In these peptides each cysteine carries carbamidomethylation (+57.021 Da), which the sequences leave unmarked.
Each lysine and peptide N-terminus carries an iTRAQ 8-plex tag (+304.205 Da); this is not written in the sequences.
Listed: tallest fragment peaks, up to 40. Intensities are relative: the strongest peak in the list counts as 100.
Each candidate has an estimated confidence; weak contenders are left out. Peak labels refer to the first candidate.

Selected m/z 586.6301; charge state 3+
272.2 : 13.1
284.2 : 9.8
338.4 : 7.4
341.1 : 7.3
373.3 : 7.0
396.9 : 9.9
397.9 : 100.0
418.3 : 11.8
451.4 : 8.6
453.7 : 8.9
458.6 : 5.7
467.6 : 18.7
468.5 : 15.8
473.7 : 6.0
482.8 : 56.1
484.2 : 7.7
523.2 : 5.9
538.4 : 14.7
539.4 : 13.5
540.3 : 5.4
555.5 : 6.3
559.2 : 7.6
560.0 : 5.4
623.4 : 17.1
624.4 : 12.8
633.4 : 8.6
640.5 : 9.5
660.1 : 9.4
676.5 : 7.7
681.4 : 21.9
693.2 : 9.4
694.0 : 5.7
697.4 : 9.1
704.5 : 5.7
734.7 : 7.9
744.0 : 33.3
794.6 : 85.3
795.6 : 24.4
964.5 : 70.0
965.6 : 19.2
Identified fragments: 272.2 y2; 373.3 y3; 640.5 y6; 697.4 y7; 794.6 y8; 397.9 y8²⁺; 681.4 b4; 418.3 b6²⁺; 964.5 b7; 482.8 b7²⁺; 693.2 b12²⁺; 744.0 b13²⁺; 623.4 y6-NH3; 795.6 y8 M+1; 965.6 b7 M+1
First choice: GDM(+15.99)GPGEPGGPLTPR, very high
Chemical formula: C67[13C]7H120N21[15N]O25S
Theoretical neutral mass: 1756.8721 Da
Precursor error: -2.1 ppm
Source protein: Ets2 repressor factor (Erf, A0ABK0LUR4)
Position in protein: 648-662

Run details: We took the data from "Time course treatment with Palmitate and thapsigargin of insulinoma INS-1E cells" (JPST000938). Source organism: Rattus rattus. Experimental condition: material: INS-1E insulinoma cells; strain: INS-1E. The sample was digested using trypsin. Measured on LTQ Orbitrap Velos (CID). MS2 resolution: low (0.5 m/z tolerance).